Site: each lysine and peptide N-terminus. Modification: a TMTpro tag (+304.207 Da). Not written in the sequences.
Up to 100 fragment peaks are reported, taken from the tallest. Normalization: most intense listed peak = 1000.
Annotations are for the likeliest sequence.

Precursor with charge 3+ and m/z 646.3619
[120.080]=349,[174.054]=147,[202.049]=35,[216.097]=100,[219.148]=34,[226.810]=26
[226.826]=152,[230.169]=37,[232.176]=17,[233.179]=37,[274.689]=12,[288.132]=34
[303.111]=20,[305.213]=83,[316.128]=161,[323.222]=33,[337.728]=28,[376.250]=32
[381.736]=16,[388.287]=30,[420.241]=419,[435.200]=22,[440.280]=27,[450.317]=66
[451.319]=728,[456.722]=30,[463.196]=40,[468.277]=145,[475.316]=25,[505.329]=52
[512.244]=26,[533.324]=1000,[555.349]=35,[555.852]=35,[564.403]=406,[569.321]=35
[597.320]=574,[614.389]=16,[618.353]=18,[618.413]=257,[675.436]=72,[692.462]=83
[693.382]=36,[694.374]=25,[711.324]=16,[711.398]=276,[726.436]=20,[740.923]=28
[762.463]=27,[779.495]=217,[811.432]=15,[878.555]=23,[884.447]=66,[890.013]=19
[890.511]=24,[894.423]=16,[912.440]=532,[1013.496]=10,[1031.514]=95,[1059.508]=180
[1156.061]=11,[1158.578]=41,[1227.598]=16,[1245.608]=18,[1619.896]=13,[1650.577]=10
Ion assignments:
m/z 451.319: y1
m/z 564.403: y2
m/z 692.462: y3
m/z 779.495: y4
m/z 878.555: y5
m/z 468.277: b1
m/z 597.320: b2
m/z 694.374: b3
m/z 912.440: b4
m/z 1059.508: b5
m/z 1158.578: b6
m/z 1245.608: b7
m/z 675.436: y3-NH3
m/z 762.463: y4-NH3
m/z 381.736: y4-NH3(2+)
m/z 894.423: b4-H2O
m/z 1227.598: b7-H2O
m/z 440.280: a1
m/z 569.321: a2
m/z 884.447: a4
m/z 1031.514: a5
m/z 216.097: int(SQ)
m/z 288.132: int(PW(+31.99)-CO)
m/z 316.128: int(PW(+31.99))
m/z 463.196: int(PW(+31.99)F)
m/z 120.080: imm. F
m/z 305.213: whole tag
Likeliest peptide: YEPW(+31.99)FVSQIK (confidence 90%)
Molecular formula: C80[13C]14H139N15[15N]4O24; Monoisotopic mass: 1936.0591 Da; Error: +2.4 ppm; Backbone bonds with an ion: 9 of 9; Observed mass: 1936.064 Da; Order not shown by the fragments: none

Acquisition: Protein cleavage by trypsin. Instrument = Orbitrap Fusion Lumos.